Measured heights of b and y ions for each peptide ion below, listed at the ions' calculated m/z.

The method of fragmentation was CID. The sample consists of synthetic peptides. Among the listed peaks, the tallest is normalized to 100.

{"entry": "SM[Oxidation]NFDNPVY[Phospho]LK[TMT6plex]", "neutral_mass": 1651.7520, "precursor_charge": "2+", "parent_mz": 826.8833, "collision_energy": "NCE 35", "peakList": [[349.118,3.00,"b3"],[376.276,58.98,"y1"],[464.759,3.00,"y5^2"],[489.360,41.99,"y2"],[496.186,10.00,"b4"],[521.780,4.00,"y6^2"],[579.294,2.00,"y7^2"],[611.213,18.99,"b5"],[652.828,6.00,"y8^2"],[709.850,23.00,"y9^2"],[725.256,26.00,"b6"],[732.389,45.00,"y3"],[783.367,22.00,"y10^2"],[831.458,3.00,"y4"],[921.377,12.00,"b8"],[928.511,100.00,"y5"],[1042.554,31.01,"y6"],[1157.581,18.99,"y7"],[1164.407,17.00,"b9"],[1277.491,21.00,"b10"],[1304.649,5.00,"y8"],[1418.692,2.00,"y9"]]}

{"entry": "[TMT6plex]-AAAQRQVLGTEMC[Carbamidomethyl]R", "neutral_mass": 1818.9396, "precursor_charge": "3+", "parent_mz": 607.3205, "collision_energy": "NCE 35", "peakList": [[175.119,3.70,"y1"],[301.207,7.41,"b1"],[364.224,18.52,"b5^2"],[372.244,11.11,"b2"],[377.155,7.41,"y6^2"],[428.254,44.43,"b6^2"],[433.697,7.41,"y7^2"],[443.282,14.82,"b3"],[466.190,29.64,"y3"],[477.788,11.11,"b7^2"],[483.231,3.70,"y8^2"],[534.330,25.93,"b8^2"],[547.260,3.70,"y9^2"],[562.841,14.82,"b9^2"],[571.340,40.75,"b4"],[595.233,62.94,"y4"],[613.364,7.41,"b10^2"],[625.311,7.41,"y10^2"],[677.886,100.00,"b11^2"],[696.280,11.11,"y5"],[724.858,11.11,"y12^2"],[727.441,7.41,"b5"],[743.406,33.33,"b12^2"],[753.302,33.33,"y6"],[760.377,18.52,"y13^2"],[823.421,40.75,"b13^2"],[866.386,18.52,"y7"],[965.454,11.11,"y8"],[1093.513,7.41,"y9"]]}

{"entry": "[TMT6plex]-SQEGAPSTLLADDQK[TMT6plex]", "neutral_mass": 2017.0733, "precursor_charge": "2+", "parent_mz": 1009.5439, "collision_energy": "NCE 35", "peakList": [[317.202,3.00,"b1"],[376.276,10.00,"y1"],[445.261,12.00,"b2"],[504.334,70.02,"y2"],[516.300,5.00,"y7^2"],[574.303,31.01,"b3"],[619.361,45.00,"y3"],[631.325,45.00,"b4"],[658.867,2.00,"y10^2"],[702.362,77.00,"b5"],[734.388,18.99,"y4"],[787.417,2.00,"y13^2"],[799.415,3.00,"b6"],[805.425,25.00,"y5"],[886.447,8.00,"b7"],[918.509,27.00,"y6"],[987.494,16.00,"b8"],[1031.593,11.00,"y7"],[1100.578,16.00,"b9"],[1132.641,10.00,"y8"],[1213.663,18.99,"b10"],[1219.673,6.00,"y9"],[1284.700,11.00,"b11"],[1316.726,100.00,"y10"],[1387.763,6.00,"y11"],[1399.727,41.99,"b12"],[1444.785,24.00,"y12"],[1514.754,62.01,"b13"],[1573.827,6.00,"y13"],[1642.812,4.00,"b14"],[1701.886,2.00,"y14"]]}

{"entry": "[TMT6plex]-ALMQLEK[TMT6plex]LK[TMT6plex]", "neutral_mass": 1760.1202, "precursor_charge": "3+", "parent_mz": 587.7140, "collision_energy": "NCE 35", "peakList": [[301.207,32.01,"b1"],[376.276,48.00,"y1"],[414.291,32.01,"b2"],[423.812,100.00,"y3^2"],[488.334,28.00,"y4^2"],[489.360,28.00,"y2"],[545.332,48.00,"b3"],[608.905,28.00,"y6^2"],[636.891,64.01,"b7^2"],[673.390,24.00,"b4"],[674.425,64.01,"y7^2"],[693.433,52.00,"b8^2"],[730.967,79.98,"y8^2"],[786.474,16.00,"b5"],[846.618,8.00,"y3"],[915.517,28.00,"b6"]]}

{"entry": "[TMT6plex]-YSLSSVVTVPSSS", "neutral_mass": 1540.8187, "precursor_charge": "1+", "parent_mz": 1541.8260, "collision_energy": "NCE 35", "peakList": [[480.266,4.88,"b2"],[593.350,7.32,"b3"],[680.382,12.19,"b4"],[767.414,24.39,"b5"],[866.482,56.10,"b6"],[965.551,100.00,"b7"],[1066.598,65.87,"b8"],[1165.667,53.66,"b9"],[1436.783,4.88,"b12"]]}

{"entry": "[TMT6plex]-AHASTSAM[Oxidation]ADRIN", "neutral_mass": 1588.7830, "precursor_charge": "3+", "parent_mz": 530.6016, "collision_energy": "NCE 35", "peakList": [[219.637,3.00,"b2^2"],[246.145,2.00,"y2"],[255.155,5.00,"b3^2"],[298.671,13.00,"b4^2"],[301.207,3.00,"b1"],[349.195,8.00,"b5^2"],[368.176,9.00,"y6^2"],[392.711,3.00,"b6^2"],[402.246,6.00,"y3"],[403.695,6.00,"y7^2"],[428.230,20.00,"b7^2"],[438.266,14.00,"b2"],[447.211,5.00,"y8^2"],[497.735,13.00,"y9^2"],[501.747,48.00,"b8^2"],[509.303,100.00,"b3"],[517.273,17.00,"y4"],[537.266,1.00,"b9^2"],[576.769,3.00,"y11^2"],[588.310,26.00,"y5"],[594.779,8.00,"b10^2"],[596.335,6.00,"b4"],[645.299,2.00,"y12^2"],[672.830,36.01,"b11^2"],[697.383,8.00,"b5"],[729.372,64.01,"b12^2"],[735.345,28.00,"y6"],[784.415,5.00,"b6"],[806.383,11.00,"y7"],[855.452,4.00,"b7"],[893.415,5.00,"y8"],[994.462,2.00,"y9"]]}